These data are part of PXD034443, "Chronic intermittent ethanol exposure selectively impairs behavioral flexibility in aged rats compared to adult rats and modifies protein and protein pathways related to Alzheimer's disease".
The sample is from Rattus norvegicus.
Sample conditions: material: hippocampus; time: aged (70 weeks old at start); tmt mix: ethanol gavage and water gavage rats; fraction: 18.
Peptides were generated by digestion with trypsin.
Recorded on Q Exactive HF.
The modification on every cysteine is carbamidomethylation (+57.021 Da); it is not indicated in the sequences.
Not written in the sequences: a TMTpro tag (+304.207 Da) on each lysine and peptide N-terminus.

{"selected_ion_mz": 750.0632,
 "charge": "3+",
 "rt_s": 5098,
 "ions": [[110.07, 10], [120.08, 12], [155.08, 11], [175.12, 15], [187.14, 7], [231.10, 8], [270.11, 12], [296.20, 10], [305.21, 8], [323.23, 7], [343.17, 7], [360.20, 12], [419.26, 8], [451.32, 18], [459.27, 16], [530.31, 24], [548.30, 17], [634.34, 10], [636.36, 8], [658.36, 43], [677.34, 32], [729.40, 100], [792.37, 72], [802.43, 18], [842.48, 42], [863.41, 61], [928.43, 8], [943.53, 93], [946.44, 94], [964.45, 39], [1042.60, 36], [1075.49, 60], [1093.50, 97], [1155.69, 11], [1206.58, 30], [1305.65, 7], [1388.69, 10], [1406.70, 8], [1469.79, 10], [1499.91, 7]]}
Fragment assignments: y1 175.12, TE internal 231.10, whole tag 305.21, y3-NH3 343.17, y3 360.20, b1 419.26, y4 459.27, y5 530.31, b2 548.30, y6 658.36, b3 677.34, y7 729.40, b4 792.37, y8 842.48, b5 863.41, y9 943.53, b6-H2O 946.44, b6 964.45, y10 1042.60, b7-H2O 1075.49, b7 1093.50, y11 1155.69, b8 1206.58, b9 1305.65, b10-H2O 1388.69, b10 1406.70
Top hit: NEEDATELVTLAQAVNAR [99%]
Mods: only the fixed ones | Molecular formula: C88[13C]7H159N25[15N]2O35 | Monoisotopic mass: 2247.1667 Da | Precursor mass error: +0.5 ppm | Intensity explained: 86% | Protein's organism: Rattus norvegicus | Neutral mass: 2247.168 Da